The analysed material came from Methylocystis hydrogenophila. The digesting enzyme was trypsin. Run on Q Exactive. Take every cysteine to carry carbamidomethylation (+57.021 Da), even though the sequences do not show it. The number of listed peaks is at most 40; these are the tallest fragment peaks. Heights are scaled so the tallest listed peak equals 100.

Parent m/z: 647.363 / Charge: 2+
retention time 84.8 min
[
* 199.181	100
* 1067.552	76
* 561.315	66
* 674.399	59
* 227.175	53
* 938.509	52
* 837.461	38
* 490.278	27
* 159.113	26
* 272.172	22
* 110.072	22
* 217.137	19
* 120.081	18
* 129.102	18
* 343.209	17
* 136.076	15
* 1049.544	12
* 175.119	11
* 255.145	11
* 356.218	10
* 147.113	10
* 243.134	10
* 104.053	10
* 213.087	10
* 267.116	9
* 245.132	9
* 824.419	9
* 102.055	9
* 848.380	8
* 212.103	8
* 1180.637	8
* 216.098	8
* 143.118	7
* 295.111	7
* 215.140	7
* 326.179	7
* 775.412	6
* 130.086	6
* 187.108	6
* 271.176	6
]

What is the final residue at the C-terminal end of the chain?
R (arginine).

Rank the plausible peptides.
LLETYIAFAPR
Confidence: very high

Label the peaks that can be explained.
{"102.055": "E immonium", "120.081": "F immonium", "136.076": "Y immonium", "175.119": "y1", "199.181": "a2", "215.140": "LE-CO internal", "227.175": "b2", "243.134": "LE internal", "255.145": "y2-NH3", "272.172": "y2", "326.179": "y3-NH3", "343.209": "y3", "356.218": "b3", "490.278": "y4", "561.315": "y5", "674.399": "y6", "837.461": "y7", "938.509": "y8", "1049.544": "y9-H2O", "1067.552": "y9", "1180.637": "y10"}

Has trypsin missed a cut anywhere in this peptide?
No.

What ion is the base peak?
The signal at m/z 199.181 corresponds to a2, namely the first 2 residues (LL), charge 1+, minus CO.

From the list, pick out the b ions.
b2 and b3.